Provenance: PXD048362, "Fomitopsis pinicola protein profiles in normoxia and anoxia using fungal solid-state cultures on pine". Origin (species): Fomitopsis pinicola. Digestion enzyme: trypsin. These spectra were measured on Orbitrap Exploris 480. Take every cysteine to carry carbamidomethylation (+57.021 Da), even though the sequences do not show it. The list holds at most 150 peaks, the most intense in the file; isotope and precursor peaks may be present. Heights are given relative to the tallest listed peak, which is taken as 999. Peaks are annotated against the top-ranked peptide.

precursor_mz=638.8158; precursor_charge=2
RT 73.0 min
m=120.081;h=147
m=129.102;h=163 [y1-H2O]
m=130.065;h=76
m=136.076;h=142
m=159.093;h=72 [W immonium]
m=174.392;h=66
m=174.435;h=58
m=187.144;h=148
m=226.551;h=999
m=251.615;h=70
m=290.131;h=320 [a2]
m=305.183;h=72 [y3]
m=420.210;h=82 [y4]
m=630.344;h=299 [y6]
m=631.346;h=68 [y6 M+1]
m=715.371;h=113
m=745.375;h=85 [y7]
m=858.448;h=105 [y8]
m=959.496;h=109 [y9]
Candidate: MWTLDPIDGTK
Est. probability: 0.99
Matched intensity: 43%
Neutral mass: 1275.617 Da